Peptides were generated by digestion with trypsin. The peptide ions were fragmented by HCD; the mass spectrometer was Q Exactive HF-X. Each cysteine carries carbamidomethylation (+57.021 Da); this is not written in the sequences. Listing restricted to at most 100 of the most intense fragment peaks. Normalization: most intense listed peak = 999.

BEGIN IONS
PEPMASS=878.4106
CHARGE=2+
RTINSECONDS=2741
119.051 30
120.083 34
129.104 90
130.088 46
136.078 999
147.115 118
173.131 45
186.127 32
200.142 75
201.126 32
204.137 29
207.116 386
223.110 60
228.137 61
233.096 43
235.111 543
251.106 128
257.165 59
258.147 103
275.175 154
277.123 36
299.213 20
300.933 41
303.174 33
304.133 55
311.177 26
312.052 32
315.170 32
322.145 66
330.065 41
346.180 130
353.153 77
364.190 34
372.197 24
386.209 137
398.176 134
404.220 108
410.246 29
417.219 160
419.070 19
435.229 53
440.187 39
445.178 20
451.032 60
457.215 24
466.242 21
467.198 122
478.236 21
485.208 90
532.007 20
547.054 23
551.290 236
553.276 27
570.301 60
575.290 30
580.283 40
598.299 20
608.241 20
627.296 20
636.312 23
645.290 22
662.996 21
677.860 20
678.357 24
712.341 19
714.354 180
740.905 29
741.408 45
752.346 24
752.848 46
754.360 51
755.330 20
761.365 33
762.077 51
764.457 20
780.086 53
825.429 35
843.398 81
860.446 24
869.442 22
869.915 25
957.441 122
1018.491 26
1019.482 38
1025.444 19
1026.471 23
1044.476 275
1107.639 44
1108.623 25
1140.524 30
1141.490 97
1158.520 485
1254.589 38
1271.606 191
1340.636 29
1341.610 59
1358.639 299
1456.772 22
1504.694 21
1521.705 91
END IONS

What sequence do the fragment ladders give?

The precursor has m/z 878.4106 and charge 2+, which gives a neutral mass of 1754.807 Da.

y series, reading in from the C-terminus, initial value water plus a proton (19.018):
y1 147.115: +128.097 = K
y2 275.175: +128.060 = Q
y3 404.220: +129.045 = E
y4 551.290: +147.070 = F
y5 714.354: +163.064 = Y
y6 843.398: +129.044 = E
y7 957.441: +114.043 = N
y8 1044.476: +87.035 = S
y9 1158.520: +114.044 = N
y10 1271.606: +113.086 = L/I
y11 1358.639: +87.033 = S
y12 1521.705: +163.066 = Y
Spacing between the final y ion and MH+: 234.11 = a mass that would fit A + Y, or F + S, or H + P

b ladder (N-terminus first), start = proton (1.007):
b2 235.111: +234.104 = a mass that would fit A + Y, or F + S, or H + P
b3 398.176: +163.065 = Y
b4 485.208: +87.032 = S
b5 598.299: +113.091 = L/I
b6 712.341: +114.042 = N

Reading, N- to C-terminus: <234.104>YSLNSNEYFEQK (unresolved stretches are given as masses). L is written for L/I.

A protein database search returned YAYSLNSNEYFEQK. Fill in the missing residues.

234.104 Da is YA, whose residues add up to 234.100.
Its calculated mass is 1754.779 Da, and the precursor gives 1754.807.

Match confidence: 99%
Assignments:
120.083: imm. F
129.104: y1-H2O
130.088: y1-NH3
136.078: imm. Y
147.115: y1
173.131: internal SL-CO
200.142: internal LN-CO
201.126: internal SL
207.116: a2
223.110: internal YS-CO
228.137: internal LN
233.096: internal YS-H2O
235.111: b2
251.106: internal YS
257.165: y2-H2O
258.147: y2-NH3
275.175: y2
277.123: internal FE
304.133: internal AYS-H2O
315.170: internal SLN
322.145: internal AYS
346.180: internal YSL-H2O
364.190: internal YSL
386.209: y3-H2O
398.176: b3
404.220: y3
435.229: internal AYSL
440.187: internal EYF
457.215: a4
467.198: b4-H2O
478.236: internal YSLN
485.208: b4
551.290: y4
570.301: a5
580.283: b5-H2O
598.299: b5
627.296: y10-H2O²⁺
636.312: y10²⁺
712.341: b6
714.354: y5
752.346: y12-H2O²⁺
752.848: y12-NH3²⁺
843.398: y6
957.441: y7
1026.471: y8-H2O
1044.476: y8
1141.490: y9-NH3
1158.520: y9
1254.589: y10-NH3
1271.606: y10
1340.636: y11-H2O
1341.610: y11-NH3
1358.639: y11
1521.705: y12